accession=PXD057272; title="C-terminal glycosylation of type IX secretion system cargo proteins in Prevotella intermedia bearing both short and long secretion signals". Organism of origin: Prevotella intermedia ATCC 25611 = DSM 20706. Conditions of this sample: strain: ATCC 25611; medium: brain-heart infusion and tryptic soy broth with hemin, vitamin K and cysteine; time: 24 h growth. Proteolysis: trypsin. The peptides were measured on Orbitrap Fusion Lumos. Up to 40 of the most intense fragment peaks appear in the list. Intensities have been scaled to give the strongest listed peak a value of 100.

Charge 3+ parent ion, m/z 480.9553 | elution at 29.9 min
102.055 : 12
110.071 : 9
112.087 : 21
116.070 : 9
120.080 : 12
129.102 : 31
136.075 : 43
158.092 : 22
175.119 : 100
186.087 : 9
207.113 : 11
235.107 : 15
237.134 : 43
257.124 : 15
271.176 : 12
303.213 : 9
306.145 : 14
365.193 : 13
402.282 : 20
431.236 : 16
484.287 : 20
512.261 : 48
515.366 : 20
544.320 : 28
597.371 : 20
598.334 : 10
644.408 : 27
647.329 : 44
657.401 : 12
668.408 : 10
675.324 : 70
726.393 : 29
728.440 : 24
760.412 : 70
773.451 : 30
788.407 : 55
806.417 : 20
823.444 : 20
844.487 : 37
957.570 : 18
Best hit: KNAAVLAEELVKR (0.99)
Elemental formula: C63H113N19O19
Precursor error: -1.3 ppm
Matched intensity: 36%
Backbone bonds with an ion: 8 of 12
Protein's organism: Prevotella intermedia
Measured neutral mass: 1439.844 Da
Peak labels: [(102.055, "imm(E)"), (112.087, "imm(R-NH3)"), (158.092, "y1-NH3"), (175.119, "y1"), (257.124, "internal NAA"), (303.213, "y2"), (402.282, "y3"), (484.287, "b5"), (515.366, "y4"), (597.371, "b6"), (644.408, "y5"), (668.408, "b7"), (773.451, "y6"), (844.487, "y7"), (957.570, "y8")]
Further peaks fit a co-eluting peptide: YAAILGAGAR, 2+, precursor 481.77. Ions: b2 235.107, b3 306.145, y5 431.236, y6 544.320, y7 657.401, y8 728.440